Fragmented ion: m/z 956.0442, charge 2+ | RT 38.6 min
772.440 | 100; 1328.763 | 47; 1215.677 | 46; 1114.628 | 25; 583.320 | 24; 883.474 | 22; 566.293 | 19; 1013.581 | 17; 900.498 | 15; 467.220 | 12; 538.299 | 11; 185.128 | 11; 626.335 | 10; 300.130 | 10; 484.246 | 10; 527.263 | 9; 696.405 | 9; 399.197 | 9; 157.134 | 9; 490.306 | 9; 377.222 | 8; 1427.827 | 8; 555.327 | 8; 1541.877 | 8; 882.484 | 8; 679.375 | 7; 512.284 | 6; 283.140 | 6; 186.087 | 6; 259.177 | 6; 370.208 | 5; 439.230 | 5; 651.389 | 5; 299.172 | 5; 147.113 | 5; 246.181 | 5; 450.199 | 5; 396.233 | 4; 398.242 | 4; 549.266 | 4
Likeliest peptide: ALGQNVLTTLQPGQLMVK
Probability correct: 99%
Could also be: none found
Modified residues: none
Chemical formula: C84H147N23O25S
Backbone bonds with an ion: 13 of 17
Protein: Signal recognition particle protein (ffh, F0RF31)
Location: 59-76
Organism: Cellulophaga lytica
Residues whose order the peaks leave open: A1-L2, G3-Q4, P12-Q14
Annotation: 147.113 (y1), 157.134 (a2), 185.128 (b2), 186.087 (GQ internal), 246.181 (y2), 283.140 (QPG internal), 299.172 (LGQ internal), 300.130 (GQN internal), 370.208 (b4), 377.222 (y3), 399.197 (GQNV internal), 467.220 (b5-NH3), 484.246 (b5), 490.306 (y4), 527.263 (PGQLM internal), 555.327 (a6), 566.293 (b6-NH3), 583.320 (b6), 626.335 (PGQLMV internal), 679.375 (b7-NH3), 696.405 (b7), 772.440 (y7), 883.474 (y8-NH3), 900.498 (y8), 1013.581 (y9), 1114.628 (y10), 1215.677 (y11), 1328.763 (y12), 1427.827 (y13), 1541.877 (y14)

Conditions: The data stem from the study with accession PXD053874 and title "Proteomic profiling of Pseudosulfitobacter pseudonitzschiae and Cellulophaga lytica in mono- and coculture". Species in the dataset: Cellulophaga lytica and Pseudosulfitobacter pseudonitzschiae. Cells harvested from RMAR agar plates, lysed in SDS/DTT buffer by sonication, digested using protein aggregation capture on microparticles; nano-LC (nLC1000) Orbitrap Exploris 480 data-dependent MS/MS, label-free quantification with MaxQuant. Sample details: material: cells from agar colonies; medium: RMAR agar (1.2% agar). Protease used: trypsin. Data were collected with HCD fragmentation on Orbitrap Exploris 480.